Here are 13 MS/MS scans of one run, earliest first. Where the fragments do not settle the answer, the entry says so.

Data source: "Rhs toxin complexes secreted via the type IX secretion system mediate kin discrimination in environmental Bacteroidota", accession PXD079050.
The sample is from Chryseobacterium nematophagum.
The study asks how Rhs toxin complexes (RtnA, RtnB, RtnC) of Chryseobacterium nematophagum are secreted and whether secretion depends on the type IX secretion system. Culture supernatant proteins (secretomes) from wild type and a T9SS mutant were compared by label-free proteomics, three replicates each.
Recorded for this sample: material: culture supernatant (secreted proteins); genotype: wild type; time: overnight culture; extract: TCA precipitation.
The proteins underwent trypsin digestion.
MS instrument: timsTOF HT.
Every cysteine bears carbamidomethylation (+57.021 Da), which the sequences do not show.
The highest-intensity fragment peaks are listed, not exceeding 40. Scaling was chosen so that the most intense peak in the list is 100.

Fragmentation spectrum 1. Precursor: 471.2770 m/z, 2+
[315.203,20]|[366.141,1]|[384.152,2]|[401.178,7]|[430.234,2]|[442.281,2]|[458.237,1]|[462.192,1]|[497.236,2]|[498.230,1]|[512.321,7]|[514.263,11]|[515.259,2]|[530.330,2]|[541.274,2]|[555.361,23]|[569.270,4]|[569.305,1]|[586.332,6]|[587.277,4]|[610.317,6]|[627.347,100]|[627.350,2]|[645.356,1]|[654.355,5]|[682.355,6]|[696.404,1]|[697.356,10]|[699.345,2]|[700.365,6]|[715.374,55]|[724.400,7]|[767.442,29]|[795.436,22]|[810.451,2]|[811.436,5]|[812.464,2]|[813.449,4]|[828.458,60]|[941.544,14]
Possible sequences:
  IIERDPAK (prob. 0.99)
Mods: none; Molecular formula: C41H72N12O13; Bonds covered: 7 of 7; Residues the ladder does not order: none
Peak identities:
| m/z | ion |
|---|---|
| 315.203 | y3 |
| 401.178 | int. ERD |
| 430.234 | y4 |
| 498.230 | int. ERDP |
| 512.321 | b4 |
| 514.263 | int. IERD |
| 569.305 | y5-NH3 |
| 586.332 | y5 |
| 610.317 | b5-NH3 |
| 627.347 | b5 |
| 696.404 | a6 |
| 715.374 | y6 |
| 724.400 | b6 |
| 767.442 | a7 |
| 795.436 | b7 |
| 810.451 | y7-H2O |
| 811.436 | y7-NH3 |
| 828.458 | y7 |
| 941.544 | parent |

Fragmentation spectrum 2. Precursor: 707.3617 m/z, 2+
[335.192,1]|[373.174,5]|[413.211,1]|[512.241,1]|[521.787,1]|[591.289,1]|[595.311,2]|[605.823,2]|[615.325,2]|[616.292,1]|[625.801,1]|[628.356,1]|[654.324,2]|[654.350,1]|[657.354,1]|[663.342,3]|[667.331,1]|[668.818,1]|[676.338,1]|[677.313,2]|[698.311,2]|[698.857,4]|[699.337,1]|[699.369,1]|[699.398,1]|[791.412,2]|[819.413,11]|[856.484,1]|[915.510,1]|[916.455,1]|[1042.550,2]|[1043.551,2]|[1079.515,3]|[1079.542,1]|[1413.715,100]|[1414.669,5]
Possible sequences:
  RNASGAVYPYTSK (prob. 0.90)
Mods: none; Molecular formula: C62H96N18O20; Bonds covered: 3 of 12; Residues the ladder does not order: R1-Y8, T11-K13
Peak identities:
| m/z | ion |
|---|---|
| 335.192 | y3 |
| 595.311 | y5 |
| 625.801 | b12-NH3^2 |
| 698.857 | parent-NH3^2 |
| 791.412 | a8 |
| 819.413 | b8 |
| 916.455 | b9 |
| 1079.515 | b10 |
| 1413.715 | parent |

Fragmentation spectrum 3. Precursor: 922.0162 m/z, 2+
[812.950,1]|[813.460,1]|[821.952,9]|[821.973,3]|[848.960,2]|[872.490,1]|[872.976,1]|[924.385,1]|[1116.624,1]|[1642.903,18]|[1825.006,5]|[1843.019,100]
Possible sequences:
  VTPAKTEVATVEKENVK (prob. 0.90)
Mods: none; Molecular formula: C80H139N21O28; Bonds covered: 4 of 16; Protein match: Protein-disulfide reductase (D1632_17675, A0A3M7L9I6); Residues the ladder does not order: P3-E7, V8-V16
Peak identities:
| m/z | ion |
|---|---|
| 812.950 | y15-H2O^2 |
| 821.952 | y15^2 |
| 848.960 | b16^2 |
| 872.490 | y16^2 |
| 1116.624 | y10 |
| 1642.903 | y15 |
| 1843.019 | parent |

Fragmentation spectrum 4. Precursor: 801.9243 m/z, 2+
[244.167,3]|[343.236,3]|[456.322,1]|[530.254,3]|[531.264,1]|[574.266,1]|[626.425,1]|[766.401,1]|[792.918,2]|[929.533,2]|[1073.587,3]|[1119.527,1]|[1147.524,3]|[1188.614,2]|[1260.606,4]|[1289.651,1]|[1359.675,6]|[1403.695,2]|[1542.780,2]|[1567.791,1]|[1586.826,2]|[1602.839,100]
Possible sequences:
  AKNTDGSSSEGIIVPK (prob. 0.99)
Mods: none; Molecular formula: C67H115N19O26; Bonds covered: 10 of 15; Residues the ladder does not order: G6-S7, S8-E10, G11-I12, P15-K16
Peak identities:
| m/z | ion |
|---|---|
| 244.167 | y2 |
| 343.236 | y3 |
| 456.322 | y4 |
| 530.254 | b5 |
| 574.266 | b12^2 |
| 626.425 | y6 |
| 766.401 | y15^2 |
| 792.918 | parent-H2O^2 |
| 929.533 | y9 |
| 1073.587 | y11 |
| 1119.527 | a12 |
| 1147.524 | b12 |
| 1188.614 | y12 |
| 1260.606 | b13 |
| 1289.651 | y13 |
| 1359.675 | b14 |
| 1403.695 | y14 |
| 1602.839 | parent |

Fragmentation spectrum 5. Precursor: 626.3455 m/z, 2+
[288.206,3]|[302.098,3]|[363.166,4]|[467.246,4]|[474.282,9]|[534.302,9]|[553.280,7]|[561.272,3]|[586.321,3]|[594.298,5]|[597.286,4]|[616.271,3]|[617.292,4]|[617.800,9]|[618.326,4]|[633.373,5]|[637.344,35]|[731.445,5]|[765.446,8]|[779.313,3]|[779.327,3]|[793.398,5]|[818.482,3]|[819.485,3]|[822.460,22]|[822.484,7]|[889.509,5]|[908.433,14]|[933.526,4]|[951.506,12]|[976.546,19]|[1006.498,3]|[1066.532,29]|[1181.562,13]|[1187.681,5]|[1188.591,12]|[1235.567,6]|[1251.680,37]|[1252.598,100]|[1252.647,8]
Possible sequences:
  M(+15.99)KSASPIAFGVK (prob. 0.90)
Mods: oxidation on M1; Molecular formula: C56H94N14O16S; Bonds covered: 6 of 11; Residues the ladder does not order: M1-K2, P6-G10
Peak identities:
| m/z | ion |
|---|---|
| 363.166 | b3 |
| 553.280 | b11^2 |
| 731.445 | y7 |
| 818.482 | y8 |
| 889.509 | y9 |
| 976.546 | y10 |
| 1006.498 | b10 |

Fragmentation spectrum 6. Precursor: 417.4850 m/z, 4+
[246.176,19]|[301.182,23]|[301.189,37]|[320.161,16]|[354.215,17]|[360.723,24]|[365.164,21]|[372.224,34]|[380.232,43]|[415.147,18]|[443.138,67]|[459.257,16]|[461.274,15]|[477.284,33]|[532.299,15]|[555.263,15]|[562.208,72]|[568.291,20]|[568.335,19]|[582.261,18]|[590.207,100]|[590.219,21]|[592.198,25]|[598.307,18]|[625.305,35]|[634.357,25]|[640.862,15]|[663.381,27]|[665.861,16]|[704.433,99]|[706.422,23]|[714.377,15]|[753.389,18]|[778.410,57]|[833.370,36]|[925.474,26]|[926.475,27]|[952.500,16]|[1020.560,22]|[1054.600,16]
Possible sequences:
  ITNATLKFDYKAPGK (prob. 0.90)
Mods: none; Molecular formula: C77H123N19O22; Bonds covered: 6 of 14; Protein match: T9SS C-terminal target domain-containing protein (D1632_03715, A0A3M7LG42); Residues the ladder does not order: I1-A4, T5-K7, Y10-K11, P13-K15
Peak identities:
| m/z | ion |
|---|---|
| 301.189 | y3 |
| 354.215 | y4-H2O |
| 372.224 | y4 |
| 634.357 | y11^2 |
| 663.381 | y6 |
| 778.410 | y7 |
| 925.474 | y8 |
| 926.475 | y8 M+1 |

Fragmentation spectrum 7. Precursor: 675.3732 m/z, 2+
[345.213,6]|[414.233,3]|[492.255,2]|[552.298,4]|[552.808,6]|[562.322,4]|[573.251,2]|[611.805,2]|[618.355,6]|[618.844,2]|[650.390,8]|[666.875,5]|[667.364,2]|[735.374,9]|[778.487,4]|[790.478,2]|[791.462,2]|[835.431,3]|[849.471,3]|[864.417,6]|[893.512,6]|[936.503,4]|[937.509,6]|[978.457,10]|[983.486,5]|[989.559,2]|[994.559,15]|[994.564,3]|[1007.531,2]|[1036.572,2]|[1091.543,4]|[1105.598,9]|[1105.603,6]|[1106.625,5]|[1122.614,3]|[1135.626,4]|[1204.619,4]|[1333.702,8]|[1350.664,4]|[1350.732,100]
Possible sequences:
  DVMTISSKEVLK (prob. 0.60)
Peak identities:
| m/z | ion |
|---|---|
| 790.478 | y7 |
| 1135.626 | y10 |
Apparently also in the isolation window: DLQTDKYNLLK/2 at m/z 675.87, with b5 573.251, y5 650.390, y6 778.487, y7 893.512, b8 978.457, y8 994.559, b9 1091.543, y9 1122.614, b10 1204.619

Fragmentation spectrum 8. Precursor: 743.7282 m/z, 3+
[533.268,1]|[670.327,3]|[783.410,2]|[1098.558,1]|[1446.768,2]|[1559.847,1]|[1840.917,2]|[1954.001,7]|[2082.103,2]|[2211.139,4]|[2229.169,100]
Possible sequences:
  FKLGNNLKSESIDIHDVSGR (prob. 0.90)
Mods: none; Molecular formula: C96H157N29O32; Bonds covered: 7 of 19; Protein match: T9SS C-terminal target domain-containing protein (D1632_14900, A0A3M7L9F9); Residues the ladder does not order: G4-E10, S11-D13, D16-R20
Peak identities:
| m/z | ion |
|---|---|
| 533.268 | y5 |
| 670.327 | y6 |
| 783.410 | y7 |
| 1098.558 | y10 |
| 1446.768 | b13 |
| 1559.847 | b14 |
| 1840.917 | y17 |
| 1954.001 | y18 |
| 2082.103 | y19 |
| 2229.169 | parent |

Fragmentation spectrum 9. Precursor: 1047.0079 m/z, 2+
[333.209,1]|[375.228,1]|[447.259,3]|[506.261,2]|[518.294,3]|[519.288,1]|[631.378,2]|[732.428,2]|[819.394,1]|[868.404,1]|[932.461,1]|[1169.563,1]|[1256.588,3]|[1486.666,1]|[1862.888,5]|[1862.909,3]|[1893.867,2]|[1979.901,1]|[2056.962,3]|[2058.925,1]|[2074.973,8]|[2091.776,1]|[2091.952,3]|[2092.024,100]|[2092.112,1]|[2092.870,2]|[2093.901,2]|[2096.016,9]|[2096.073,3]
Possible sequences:
  ISSAFTTESNCYTLANVSK (prob. 0.90)
Mods: only the fixed ones; Molecular formula: C89H141N23O33S; Bonds covered: 10 of 18; Protein match: Protein glutaminase domain-containing protein (D1632_06085, A0A3M7LCN2); Residues the ladder does not order: S2-F5, T7-E8, N10-Y12, V17-K19
Peak identities:
| m/z | ion |
|---|---|
| 333.209 | y3 |
| 447.259 | y4 |
| 506.261 | b5 |
| 518.294 | y5 |
| 631.378 | y6 |
| 732.428 | y7 |
| 819.394 | b8-H2O |
| 1169.563 | y10 |
| 1256.588 | y11 |
| 1486.666 | y13 |
| 1979.901 | y18 |

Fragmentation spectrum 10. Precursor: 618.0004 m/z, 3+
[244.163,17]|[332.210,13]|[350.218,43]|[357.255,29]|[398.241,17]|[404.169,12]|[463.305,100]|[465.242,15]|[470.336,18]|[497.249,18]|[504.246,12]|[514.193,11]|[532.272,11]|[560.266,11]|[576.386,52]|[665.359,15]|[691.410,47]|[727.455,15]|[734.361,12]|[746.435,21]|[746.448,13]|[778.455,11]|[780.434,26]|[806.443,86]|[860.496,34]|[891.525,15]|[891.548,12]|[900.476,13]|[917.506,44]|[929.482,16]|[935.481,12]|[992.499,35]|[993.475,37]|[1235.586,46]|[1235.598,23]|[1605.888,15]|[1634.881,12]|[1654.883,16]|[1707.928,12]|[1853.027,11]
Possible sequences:
  HVILLDDEGNEFILPK (prob. 0.99)
Mods: none; Molecular formula: C85H134N20O26; Bonds covered: 12 of 15; Protein match: Transcription termination/antitermination protein NusA (nusA, A0A3M7LHM1); Residues the ladder does not order: H1-I3, P15-K16
Peak identities:
| m/z | ion |
|---|---|
| 244.163 | y2 |
| 332.210 | b3-H2O |
| 350.218 | b3 |
| 357.255 | y3 |
| 463.305 | b4 |
| 470.336 | y4 |
| 504.246 | int. NEFI |
| 576.386 | b5 |
| 691.410 | b6 |
| 746.448 | y6 |
| 806.443 | b7 |
| 860.496 | y7 |
| 900.476 | y8-NH3 |
| 917.506 | y8 |
| 935.481 | b8 |
| 992.499 | b9 |
| 1235.586 | b11 |

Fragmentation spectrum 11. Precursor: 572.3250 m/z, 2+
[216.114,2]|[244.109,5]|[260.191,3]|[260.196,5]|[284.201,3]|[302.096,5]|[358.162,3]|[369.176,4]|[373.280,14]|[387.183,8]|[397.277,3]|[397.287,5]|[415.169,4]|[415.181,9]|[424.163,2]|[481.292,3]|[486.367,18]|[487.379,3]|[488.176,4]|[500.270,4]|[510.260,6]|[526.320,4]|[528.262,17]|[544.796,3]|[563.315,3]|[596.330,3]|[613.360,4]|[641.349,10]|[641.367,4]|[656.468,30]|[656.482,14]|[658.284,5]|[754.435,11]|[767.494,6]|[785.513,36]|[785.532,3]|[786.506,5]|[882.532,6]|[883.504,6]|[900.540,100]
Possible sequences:
  GWDEGILLLK (prob. 0.99)
Mods: none; Molecular formula: C54H86N12O15; Bonds covered: 6 of 9; Residues the ladder does not order: G1-W2, G5-I6, L9-K10
Peak identities:
| m/z | ion |
|---|---|
| 216.114 | a2 |
| 244.109 | b2 |
| 260.196 | y2 |
| 302.096 | int. DEG |
| 373.280 | y3 |
| 397.277 | int. GILL |
| 415.181 | int. DEGI |
| 486.367 | y4 |
| 488.176 | b4 |
| 563.315 | parent-H2O^2 |
| 656.468 | y6 |
| 658.284 | b6 |
| 767.494 | y7-H2O |
| 785.513 | y7 |
| 882.532 | y8-H2O |
| 883.504 | y8-NH3 |
| 900.540 | y8 |

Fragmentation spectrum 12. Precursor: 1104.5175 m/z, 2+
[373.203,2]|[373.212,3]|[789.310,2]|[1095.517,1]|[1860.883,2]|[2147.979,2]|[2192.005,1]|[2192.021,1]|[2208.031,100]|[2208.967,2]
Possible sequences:
  YPSPDNDPQFFDIWLPEK (prob. 0.60)
Peak identities:
| m/z | ion |
|---|---|
| 373.212 | y3 |
| 789.310 | b7 |
| 1095.517 | parent-H2O^2 |
| 1860.883 | y15 |
| 2208.031 | parent |

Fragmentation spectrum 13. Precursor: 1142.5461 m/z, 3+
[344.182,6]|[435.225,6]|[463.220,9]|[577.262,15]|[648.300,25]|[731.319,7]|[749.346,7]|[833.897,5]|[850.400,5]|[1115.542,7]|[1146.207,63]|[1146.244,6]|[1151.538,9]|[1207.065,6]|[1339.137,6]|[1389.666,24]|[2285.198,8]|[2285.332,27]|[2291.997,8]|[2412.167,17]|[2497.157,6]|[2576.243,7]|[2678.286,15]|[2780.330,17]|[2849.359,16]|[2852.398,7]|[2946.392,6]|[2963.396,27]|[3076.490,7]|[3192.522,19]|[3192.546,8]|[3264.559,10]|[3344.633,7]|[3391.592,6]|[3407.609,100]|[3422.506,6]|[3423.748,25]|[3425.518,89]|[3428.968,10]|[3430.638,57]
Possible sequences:
  YADLNATTYQEYTILKDSEYNFNFFNLK (prob. 0.90)
Mods: none; Molecular formula: C159H225N35O50; Bonds covered: 7 of 27; Protein match: HmuY protein (D1632_13140, A0A3M7L735); Residues the ladder does not order: Y1-D3, Y9-N21, F22-K28
Peak identities:
| m/z | ion |
|---|---|
| 435.225 | a4 |
| 463.220 | b4 |
| 577.262 | b5 |
| 648.300 | b6 |
| 749.346 | b7 |
| 850.400 | b8 |
| 1339.137 | y21^2 |
| 1389.666 | y22^2 |
| 2497.157 | b21 |
| 2576.243 | y20 |
| 2849.359 | y23 |
| 2946.392 | y24-NH3 |
| 2963.396 | y24 |
| 3076.490 | y25 |